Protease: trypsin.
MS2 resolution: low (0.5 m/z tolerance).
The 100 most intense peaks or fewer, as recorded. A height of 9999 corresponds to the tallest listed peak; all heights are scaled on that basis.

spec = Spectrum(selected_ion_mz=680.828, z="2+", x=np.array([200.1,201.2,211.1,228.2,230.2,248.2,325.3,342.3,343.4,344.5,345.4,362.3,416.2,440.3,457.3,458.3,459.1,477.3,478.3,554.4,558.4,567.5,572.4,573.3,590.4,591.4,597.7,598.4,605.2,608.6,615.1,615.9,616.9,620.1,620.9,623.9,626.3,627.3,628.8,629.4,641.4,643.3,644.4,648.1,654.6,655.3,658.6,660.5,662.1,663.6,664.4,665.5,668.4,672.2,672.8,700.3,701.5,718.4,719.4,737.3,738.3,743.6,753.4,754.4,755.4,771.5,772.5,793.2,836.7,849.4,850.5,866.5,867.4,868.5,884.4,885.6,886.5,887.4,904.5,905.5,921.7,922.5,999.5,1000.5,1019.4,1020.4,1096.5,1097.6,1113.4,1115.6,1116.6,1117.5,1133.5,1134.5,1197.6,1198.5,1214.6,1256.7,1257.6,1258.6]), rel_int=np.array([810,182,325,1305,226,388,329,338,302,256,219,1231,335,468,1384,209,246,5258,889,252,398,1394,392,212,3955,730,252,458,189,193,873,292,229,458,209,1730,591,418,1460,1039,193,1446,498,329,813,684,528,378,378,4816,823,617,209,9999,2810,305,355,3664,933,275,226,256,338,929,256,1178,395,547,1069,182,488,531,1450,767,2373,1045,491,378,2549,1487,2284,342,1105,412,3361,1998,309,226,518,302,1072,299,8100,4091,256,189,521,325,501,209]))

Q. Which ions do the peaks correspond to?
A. y2 +TK 248.2, y3 +N 362.3, y4 +D 477.3, y5 +I 590.4, y6 +Q 718.4, y7 +W 904.5, y8 +D 1019.4, y9 +N 1133.5, y9++ 567.5, y10++ +L 623.9, b2 +NL 228.2, b3 +N 342.3, b4 +D 457.3, b5 +W 643.3, b6 +Q 771.5, b7 +I 884.4, b8 +D 999.5, b9 +N 1113.4, b10 +T 1214.6, y2-H2O 230.2, y5-H2O 572.4, y6-H2O 700.3, y9-H2O 1115.6, y9-NH3 1116.6, b2-NH3 211.1, b4-NH3 440.3, b5-NH3 626.3, b6-H2O 753.4, b6-NH3 754.4, b7-H2O 866.5, b7-NH3 867.4, b9-NH3 1096.5, b10-NH3 1197.6, a2 200.1, parent-H2O++ 672.2, b4 iso1 458.3, y4 iso1 478.3, y5 iso1 591.4, b5 iso1 644.4, y6 iso1 719.4, b6-NH3 iso1 755.4, b6 iso1 772.5, b7-NH3 iso1 868.5, b7 iso1 885.6, y7 iso1 905.5, b8 iso1 1000.5, y8 iso1 1020.4, b9-NH3 iso1 1097.6, y9-NH3 iso1 1117.5, y9 iso1 1134.5, b10-NH3 iso1 1198.5

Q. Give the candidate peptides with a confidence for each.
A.
1. NLNDWQIDNTK, probability 99%

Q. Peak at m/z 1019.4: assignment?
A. It is y8 at m/z 1019.4: the last 8 residues (DWQIDNTK), charge 1+.